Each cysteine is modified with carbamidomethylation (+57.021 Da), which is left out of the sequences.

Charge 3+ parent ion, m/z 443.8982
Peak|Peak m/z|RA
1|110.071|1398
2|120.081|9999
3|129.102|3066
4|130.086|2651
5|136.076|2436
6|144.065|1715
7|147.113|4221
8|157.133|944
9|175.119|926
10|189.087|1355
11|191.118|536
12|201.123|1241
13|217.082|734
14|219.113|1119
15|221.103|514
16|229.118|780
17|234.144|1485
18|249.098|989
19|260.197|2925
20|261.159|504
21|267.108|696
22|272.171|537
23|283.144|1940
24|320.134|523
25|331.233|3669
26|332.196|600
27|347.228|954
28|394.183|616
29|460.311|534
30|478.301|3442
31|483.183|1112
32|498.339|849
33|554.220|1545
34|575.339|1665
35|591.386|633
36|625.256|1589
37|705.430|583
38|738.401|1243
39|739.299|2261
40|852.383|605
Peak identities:
* 147.113 = y1
* 260.197 = y2
* 331.233 = y3
* 478.301 = y4
* 591.386 = y5
* 705.430 = y6
* 217.082 = b2
* 483.183 = b4
* 554.220 = b5
* 625.256 = b6
* 739.299 = b7
* 852.383 = b8
* 129.102 = y1-H2O
* 130.086 = y1-NH3
* 189.087 = a2
* 191.118 = internal FA-CO
* 219.113 = internal FA
* 249.098 = internal EH-H2O
* 261.159 = internal LF
* 267.108 = internal EH
* 332.196 = internal LFA
* 394.183 = internal HAAN
* 110.071 = immonium H
* 120.081 = immonium F
Candidate peptides:
1) DTEHAANLFALK (high)
PTMs: none; Calculated monoisotopic mass: 1328.6725 Da; Precursor mass error: +0.2 ppm; Share of listed intensity explained: 72%; Cleavages seen: 9 of 11; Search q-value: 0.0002; Neutral mass: 1328.673 Da; Order taken from the database: D1-T2, E3-H4

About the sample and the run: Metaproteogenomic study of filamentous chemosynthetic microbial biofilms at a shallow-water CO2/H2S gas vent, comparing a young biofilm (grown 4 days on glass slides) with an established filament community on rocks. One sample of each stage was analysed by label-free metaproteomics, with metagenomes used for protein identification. Sample details: organism: microbial mat metagenome (Epsilon- and Gammaproteobacteria); material: filamentous microbial biofilm; setting: shallow-water marine gas vent, about 3 m depth; extract: total protein, Laemmli buffer and urea, in-gel trypsin digest; method: label-free nanoLC-MS/MS, C18, Q Exactive HF, data-dependent acquisition. Digestion: trypsin.